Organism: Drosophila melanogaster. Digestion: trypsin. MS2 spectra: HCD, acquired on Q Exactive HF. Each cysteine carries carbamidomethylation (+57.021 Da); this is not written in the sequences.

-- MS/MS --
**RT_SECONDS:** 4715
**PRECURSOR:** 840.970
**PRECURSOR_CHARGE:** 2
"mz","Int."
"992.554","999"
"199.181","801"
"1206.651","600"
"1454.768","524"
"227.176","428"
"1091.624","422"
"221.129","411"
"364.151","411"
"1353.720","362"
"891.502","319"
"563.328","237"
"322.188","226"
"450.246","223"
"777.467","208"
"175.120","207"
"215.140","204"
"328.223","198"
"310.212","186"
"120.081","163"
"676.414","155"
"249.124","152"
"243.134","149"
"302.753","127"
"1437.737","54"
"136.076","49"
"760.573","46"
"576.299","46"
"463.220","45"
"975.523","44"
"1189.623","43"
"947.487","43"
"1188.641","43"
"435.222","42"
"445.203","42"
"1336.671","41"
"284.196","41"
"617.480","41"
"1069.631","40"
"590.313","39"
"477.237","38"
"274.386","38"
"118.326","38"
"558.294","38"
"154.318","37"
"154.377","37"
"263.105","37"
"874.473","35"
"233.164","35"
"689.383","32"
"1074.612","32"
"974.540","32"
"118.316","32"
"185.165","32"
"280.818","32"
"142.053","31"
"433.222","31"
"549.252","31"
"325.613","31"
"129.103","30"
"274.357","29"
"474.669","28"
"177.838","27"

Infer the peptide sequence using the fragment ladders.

The precursor sits at m/z 840.970 with charge 2+, so the neutral mass is 1679.925 Da.

The y series goes from the C-terminus, and its starting value is water plus a proton (19.018):
y1 175.120: +156.102 = R
y2 322.188: +147.068 = F
y3 450.246: +128.058 = Q
y4 563.328: +113.082 = L/I
y5 676.414: +113.086 = L/I
y6 777.467: +101.053 = T
y7 891.502: +114.035 = N
y8 992.554: +101.052 = T
y9 1091.624: +99.070 = V
y10 1206.651: +115.027 = D
y11 1353.720: +147.069 = F
y12 1454.768: +101.048 = T
Last y ion to whole peptide (MH+): 226.16 = possibly L/I + L/I

From the N-terminus, the b series, with one proton (1.007) as its origin:
b2 227.176: +226.169 = possibly L/I + L/I
b3 328.223: +101.047 = T
b5 590.313: +262.090 = maybe D + F, or M + M; order not shown
b6 689.383: +99.070 = V

Together the steps give [226.169]TFDVTNTLLQFR, with each open stretch written as its mass. I and L are not distinguished.

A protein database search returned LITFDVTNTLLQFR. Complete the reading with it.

Gap 226.169 -> LI (226.168)
Total: 1679.925 Da calculated, 1679.925 Da from the precursor.

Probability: 0.99
Labelled peaks:
* 120.081 = F immonium
* 175.120 = y1
* 199.181 = a2
* 215.140 = IT internal
* 221.129 = TF-CO internal
* 227.176 = b2
* 249.124 = TF internal
* 263.105 = FD internal
* 310.212 = b3-H2O
* 322.188 = y2
* 328.223 = b3
* 364.151 = TFD internal
* 433.222 = y3-NH3
* 450.246 = y3
* 463.220 = TFDV internal
* 477.237 = ITFD internal
* 563.328 = y4
* 590.313 = b5
* 676.414 = y5
* 689.383 = b6
* 777.467 = y6
* 874.473 = y7-NH3
* 891.502 = y7
* 974.540 = y8-H2O
* 975.523 = y8-NH3
* 992.554 = y8
* 1091.624 = y9
* 1188.641 = y10-H2O
* 1189.623 = y10-NH3
* 1206.651 = y10
* 1353.720 = y11
* 1437.737 = y12-NH3
* 1454.768 = y12